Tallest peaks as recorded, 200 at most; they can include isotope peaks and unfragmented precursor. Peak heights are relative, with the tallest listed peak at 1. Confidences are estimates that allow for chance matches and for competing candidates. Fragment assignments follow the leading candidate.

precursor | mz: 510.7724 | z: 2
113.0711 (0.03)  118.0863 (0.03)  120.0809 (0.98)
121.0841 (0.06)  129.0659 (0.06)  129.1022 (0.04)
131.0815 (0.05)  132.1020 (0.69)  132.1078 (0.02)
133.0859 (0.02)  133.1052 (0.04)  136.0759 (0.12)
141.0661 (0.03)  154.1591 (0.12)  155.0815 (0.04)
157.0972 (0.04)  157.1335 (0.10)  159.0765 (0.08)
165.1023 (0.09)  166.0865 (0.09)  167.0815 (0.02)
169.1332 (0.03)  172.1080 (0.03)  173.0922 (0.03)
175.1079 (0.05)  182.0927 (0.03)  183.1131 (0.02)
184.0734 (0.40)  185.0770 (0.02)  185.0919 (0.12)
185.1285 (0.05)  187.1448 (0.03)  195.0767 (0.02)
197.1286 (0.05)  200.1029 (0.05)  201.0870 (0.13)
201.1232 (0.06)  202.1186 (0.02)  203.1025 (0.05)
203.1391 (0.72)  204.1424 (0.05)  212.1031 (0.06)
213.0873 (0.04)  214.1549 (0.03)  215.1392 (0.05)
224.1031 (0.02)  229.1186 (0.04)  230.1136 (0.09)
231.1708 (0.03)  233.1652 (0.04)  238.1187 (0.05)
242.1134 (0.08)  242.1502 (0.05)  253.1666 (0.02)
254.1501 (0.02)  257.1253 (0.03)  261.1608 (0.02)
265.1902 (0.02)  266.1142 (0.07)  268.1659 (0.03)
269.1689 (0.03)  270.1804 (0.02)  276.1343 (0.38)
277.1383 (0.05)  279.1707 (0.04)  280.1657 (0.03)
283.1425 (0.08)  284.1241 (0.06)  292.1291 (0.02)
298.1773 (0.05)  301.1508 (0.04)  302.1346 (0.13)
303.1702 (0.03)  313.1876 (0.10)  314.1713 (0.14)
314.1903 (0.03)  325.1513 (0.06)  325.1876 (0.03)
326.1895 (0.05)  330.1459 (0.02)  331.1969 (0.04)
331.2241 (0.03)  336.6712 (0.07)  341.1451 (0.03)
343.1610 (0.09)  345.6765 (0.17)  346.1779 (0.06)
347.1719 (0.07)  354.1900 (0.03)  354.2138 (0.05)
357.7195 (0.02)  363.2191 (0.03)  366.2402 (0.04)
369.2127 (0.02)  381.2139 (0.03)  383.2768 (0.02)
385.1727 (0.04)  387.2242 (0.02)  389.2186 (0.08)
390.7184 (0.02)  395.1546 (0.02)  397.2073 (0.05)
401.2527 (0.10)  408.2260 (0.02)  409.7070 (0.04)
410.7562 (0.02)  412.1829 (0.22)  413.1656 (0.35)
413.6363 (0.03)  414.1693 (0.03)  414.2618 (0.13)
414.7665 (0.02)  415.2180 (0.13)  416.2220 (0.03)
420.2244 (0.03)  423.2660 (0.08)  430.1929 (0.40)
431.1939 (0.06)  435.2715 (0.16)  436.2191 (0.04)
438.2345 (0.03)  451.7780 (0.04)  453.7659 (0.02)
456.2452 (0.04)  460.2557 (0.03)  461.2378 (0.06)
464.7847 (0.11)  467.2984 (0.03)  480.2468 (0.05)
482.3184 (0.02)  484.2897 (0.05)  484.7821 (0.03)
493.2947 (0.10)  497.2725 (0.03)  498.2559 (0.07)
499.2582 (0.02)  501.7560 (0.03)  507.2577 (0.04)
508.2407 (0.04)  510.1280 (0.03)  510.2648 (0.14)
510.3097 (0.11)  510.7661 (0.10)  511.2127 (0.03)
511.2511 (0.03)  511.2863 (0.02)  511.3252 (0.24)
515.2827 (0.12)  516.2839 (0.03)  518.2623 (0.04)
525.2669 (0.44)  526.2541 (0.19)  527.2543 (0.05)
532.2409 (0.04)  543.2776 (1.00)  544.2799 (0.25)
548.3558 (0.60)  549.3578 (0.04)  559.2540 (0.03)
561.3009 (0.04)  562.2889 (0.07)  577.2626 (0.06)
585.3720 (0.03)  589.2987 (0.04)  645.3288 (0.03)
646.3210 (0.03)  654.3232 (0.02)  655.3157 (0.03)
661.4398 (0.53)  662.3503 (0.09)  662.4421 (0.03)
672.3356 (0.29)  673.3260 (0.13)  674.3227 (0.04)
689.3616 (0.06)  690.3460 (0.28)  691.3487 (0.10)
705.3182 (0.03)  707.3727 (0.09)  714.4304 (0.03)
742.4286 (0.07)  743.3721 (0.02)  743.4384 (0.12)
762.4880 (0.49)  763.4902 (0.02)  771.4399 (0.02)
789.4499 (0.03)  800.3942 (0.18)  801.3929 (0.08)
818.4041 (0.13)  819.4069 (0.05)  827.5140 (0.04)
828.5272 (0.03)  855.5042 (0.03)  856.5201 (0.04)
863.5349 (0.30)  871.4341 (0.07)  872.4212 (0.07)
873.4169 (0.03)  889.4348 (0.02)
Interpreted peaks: 132.1020 -> y1 +L, 203.1391 -> y2 +A, 331.1969 -> y3 +Q, 230.1136 -> b2 +QT, 301.1508 -> b3 +A, 430.1929 -> b4 +E, 543.2776 -> b5 +I, 690.3460 -> b6 +F, 818.4041 -> b7 +Q, 889.4348 -> b8 +A, 185.1285 -> y2-H2O, 313.1876 -> y3-H2O, 314.1713 -> y3-NH3, 460.2557 -> y4-H2O, 461.2378 -> y4-NH3, 212.1031 -> b2-H2O, 213.0873 -> b2-NH3, 283.1425 -> b3-H2O, 284.1241 -> b3-NH3, 412.1829 -> b4-H2O, 413.1656 -> b4-NH3, 525.2669 -> b5-H2O, 526.2541 -> b5-NH3, 672.3356 -> b6-H2O, 673.3260 -> b6-NH3, 800.3942 -> b7-H2O, 871.4341 -> b8-H2O, 872.4212 -> b8-NH3, 202.1186 -> a2, 515.2827 -> a5, 662.3503 -> a6, 155.0815 -> int(TA-H2O), 172.1080 -> int(QA-CO), 173.0922 -> int(TA), 200.1029 -> int(QA), 201.0870 -> int(AE), 233.1652 -> int(IF-CO), 261.1608 -> int(IF), 276.1343 -> int(FQ), 302.1346 -> int(TAE), 347.1719 -> int(FQA), 389.2186 -> int(IFQ), 415.2180 -> int(TAEI), 518.2623 -> int(EIFQ), 120.0809 -> immonium F, 121.0841 -> immonium F iso1, 133.1052 -> y1 iso1, 204.1424 -> y2 iso1, 277.1383 -> int(FQ) iso1, 314.1903 -> y3-H2O iso1, 414.1693 -> b4-NH3 iso1, 416.2220 -> int(TAEI) iso1, 431.1939 -> b4 iso1, 516.2839 -> a5 iso1, 527.2543 -> b5-NH3 iso1, 544.2799 -> b5 iso1, 691.3487 -> b6 iso1, 801.3929 -> b7-H2O iso1, 819.4069 -> b7 iso1, 873.4169 -> b8-NH3 iso1
Interpretation: QTAEIFQAL [99%]
Modifications: none
Elemental formula: C46H73N11O15
Calculated mass: 1019.5288 Da
Backbone bonds with an ion: 7 of 8
Protein's organism: Homo sapiens
Precursor neutral mass: 1019.530 Da
Order taken from the database: Q1-T2

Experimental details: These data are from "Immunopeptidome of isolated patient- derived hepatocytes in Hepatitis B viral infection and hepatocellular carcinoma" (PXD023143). Origin (species): Homo sapiens. These peptides were analyzed without prior protease digestion. Measured on Orbitrap Fusion Lumos (HCD).